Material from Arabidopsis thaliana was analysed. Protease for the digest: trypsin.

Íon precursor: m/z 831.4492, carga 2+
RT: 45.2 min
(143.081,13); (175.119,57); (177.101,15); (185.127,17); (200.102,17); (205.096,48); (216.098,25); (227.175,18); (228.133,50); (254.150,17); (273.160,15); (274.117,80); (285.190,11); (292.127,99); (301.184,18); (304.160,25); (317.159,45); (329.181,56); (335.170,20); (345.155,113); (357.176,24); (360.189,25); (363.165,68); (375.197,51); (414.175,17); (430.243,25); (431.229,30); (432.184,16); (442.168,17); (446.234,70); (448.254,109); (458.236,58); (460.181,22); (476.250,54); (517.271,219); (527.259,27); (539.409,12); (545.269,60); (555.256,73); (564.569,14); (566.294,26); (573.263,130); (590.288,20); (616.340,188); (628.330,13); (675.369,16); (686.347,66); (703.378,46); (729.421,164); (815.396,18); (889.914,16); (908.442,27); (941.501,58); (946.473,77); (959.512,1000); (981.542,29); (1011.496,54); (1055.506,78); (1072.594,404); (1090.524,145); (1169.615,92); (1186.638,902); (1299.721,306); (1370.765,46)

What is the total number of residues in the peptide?
The peptide has 16 residues.

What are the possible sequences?
* FGSALNIETLVAAAER (secure)

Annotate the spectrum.
internal AA 143.081, y1 175.119, a2 177.101, internal AL 185.127, b2 205.096, internal GSA 216.098, internal LN 228.133, b3-H2O 274.117, b3 292.127, y2 304.160, internal GSAL 329.181, a4 335.170, b4-H2O 345.155, internal NIE 357.176, b4 363.165, y3 375.197, y4 446.234, a5 448.254, b5-H2O 458.236, b5 476.250, y5 517.271, b6-NH3 573.263, b6 590.288, y6 616.340, b7-NH3 686.347, b7 703.378, y7 729.421, b8-NH3 815.396, y9-H2O 941.501, y9 959.512, y10 1072.594, y11-NH3 1169.615, y11 1186.638, y12 1299.721, y13 1370.765

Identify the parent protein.
Transcription regulator (NOT1, F4HVV6), residues 975 to 990 (not unique: other genes encoding it, 3).

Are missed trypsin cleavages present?
No missed sites.

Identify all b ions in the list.
b2, b3, b4, b5, b6 and b7.

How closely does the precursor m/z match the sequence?
Theory gives m/z 831.4465; the error is then +3.3 ppm.